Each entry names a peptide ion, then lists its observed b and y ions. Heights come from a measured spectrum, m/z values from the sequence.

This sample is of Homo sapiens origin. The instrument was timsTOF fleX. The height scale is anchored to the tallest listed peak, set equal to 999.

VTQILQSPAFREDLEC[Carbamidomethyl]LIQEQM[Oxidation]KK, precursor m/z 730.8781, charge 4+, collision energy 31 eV
329.18	581	b3
422.24	848	y3
442.27	465	b4
555.35	221	b5
679.34	999	y5
683.41	267	b6
718.37	755	y11²⁺
807.40	651	y6
920.49	581	y7
1076.03	244	y17²⁺
1119.55	651	y18²⁺
1296.66	697	y21²⁺

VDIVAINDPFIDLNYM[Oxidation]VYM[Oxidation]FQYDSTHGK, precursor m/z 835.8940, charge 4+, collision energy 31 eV
427.26	688	b4
498.29	511	b5
611.38	200	b6
644.30	211	y6
696.80	688	y11²⁺
725.42	888	b7
840.45	566	b8
958.40	222	y15²⁺
1014.95	999	y16²⁺
1072.46	278	y17²⁺
1129.00	289	y18²⁺
1251.06	233	y20²⁺
1312.68	211	b12
1365.60	932	y22²⁺
1491.66	122	y12

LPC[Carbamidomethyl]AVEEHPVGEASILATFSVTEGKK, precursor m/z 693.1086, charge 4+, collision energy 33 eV
371.17	469	b3
442.21	393	b4
448.25	565	y8²⁺
461.27	193	y4
468.72	544	b8²⁺
498.77	999	y9²⁺
534.29	613	y10²⁺
541.28	365	b5
562.32	413	y5
566.78	344	b10²⁺
647.37	62	y12²⁺
659.81	344	b12²⁺
661.39	558	y6
670.32	83	b6
695.33	455	b13²⁺
738.84	703	b14²⁺
748.42	620	y7
795.39	730	b15²⁺
799.37	338	b7
819.44	551	y16²⁺
851.93	262	b16²⁺
895.49	145	y8
936.42	76	b8
937.97	496	b18²⁺
996.54	386	y9
1067.57	372	y10
1293.74	482	y12

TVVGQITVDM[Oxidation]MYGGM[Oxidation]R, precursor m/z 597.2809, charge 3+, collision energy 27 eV
436.20	338	y4
439.17	563	y7²⁺
485.27	315	b5
496.69	811	y8²⁺
596.74	526	y10²⁺
598.36	526	b6
599.26	999	y5
699.40	135	b7
745.83	300	y13²⁺
795.36	571	y14²⁺
877.34	278	y7
913.50	293	b9
992.36	443	y8
1091.43	248	y9
1192.48	285	y10
1305.56	150	y11